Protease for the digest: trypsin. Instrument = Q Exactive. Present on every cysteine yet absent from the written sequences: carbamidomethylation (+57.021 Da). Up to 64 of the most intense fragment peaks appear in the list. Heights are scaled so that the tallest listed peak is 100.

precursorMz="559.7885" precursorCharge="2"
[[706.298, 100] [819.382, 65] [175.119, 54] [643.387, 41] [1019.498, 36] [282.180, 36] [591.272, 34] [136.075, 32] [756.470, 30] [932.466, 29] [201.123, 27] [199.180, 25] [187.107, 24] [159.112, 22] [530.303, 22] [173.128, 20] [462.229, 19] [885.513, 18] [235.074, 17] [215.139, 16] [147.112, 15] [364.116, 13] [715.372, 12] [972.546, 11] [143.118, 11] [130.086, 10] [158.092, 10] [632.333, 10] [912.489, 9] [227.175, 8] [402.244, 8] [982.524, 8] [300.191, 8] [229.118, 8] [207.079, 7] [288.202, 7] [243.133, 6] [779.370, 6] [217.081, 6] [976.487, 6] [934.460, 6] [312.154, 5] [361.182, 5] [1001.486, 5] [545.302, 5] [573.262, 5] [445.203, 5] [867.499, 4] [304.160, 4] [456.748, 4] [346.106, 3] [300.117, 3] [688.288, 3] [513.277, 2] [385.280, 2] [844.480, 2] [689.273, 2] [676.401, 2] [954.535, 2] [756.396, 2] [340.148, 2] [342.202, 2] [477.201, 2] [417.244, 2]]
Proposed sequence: VSLIDETGER 99%
Modifications: none | Calculated monoisotopic mass: 1117.5615 Da | Matched intensity: 60% | Order taken from the database: none
Peak annotations:
y1-NH3: 158.09
a2: 159.11
int(SL-CO): 173.13
y1: 175.12
b2: 187.11
int(LI-CO): 199.18
int(SL): 201.12
int(LI): 227.18
int(ID): 229.12
b3-H2O: 282.18
b3: 300.19
y2: 304.16
int(LID): 342.20
y3: 361.18
y4-NH3: 445.20
y4: 462.23
y5-H2O: 573.26
y5: 591.27
y6-H2O: 688.29
y6-NH3: 689.27
y6: 706.30
y7: 819.38
y8: 932.47
y9-H2O: 1001.49
y9: 1019.50